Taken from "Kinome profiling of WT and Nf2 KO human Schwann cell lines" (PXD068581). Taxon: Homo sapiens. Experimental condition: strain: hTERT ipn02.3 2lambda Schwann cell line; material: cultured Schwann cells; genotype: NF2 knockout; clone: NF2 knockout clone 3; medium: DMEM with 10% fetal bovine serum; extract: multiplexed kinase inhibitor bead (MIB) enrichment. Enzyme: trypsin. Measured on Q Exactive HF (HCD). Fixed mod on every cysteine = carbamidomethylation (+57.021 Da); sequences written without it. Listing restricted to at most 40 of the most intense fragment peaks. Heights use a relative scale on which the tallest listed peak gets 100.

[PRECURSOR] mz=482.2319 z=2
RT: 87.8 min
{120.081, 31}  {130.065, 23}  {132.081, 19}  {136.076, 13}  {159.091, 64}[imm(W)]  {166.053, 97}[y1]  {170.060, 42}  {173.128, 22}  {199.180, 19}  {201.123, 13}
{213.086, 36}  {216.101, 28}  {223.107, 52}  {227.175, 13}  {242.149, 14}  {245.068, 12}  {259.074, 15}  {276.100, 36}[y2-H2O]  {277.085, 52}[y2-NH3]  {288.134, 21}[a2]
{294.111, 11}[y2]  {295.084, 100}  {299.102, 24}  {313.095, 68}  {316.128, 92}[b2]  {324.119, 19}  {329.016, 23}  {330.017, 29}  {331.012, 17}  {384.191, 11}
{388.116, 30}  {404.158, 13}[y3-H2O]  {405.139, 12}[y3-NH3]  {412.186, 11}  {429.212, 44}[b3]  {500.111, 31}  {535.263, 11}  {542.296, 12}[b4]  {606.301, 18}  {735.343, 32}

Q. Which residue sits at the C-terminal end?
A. M, methionine.

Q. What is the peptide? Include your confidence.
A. WELLQQM[Oxidation] (99%)

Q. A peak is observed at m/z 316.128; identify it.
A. m/z 316.128 is assigned as b2, that is, the first 2 residues (WE), charge 1+.

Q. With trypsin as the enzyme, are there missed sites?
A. None.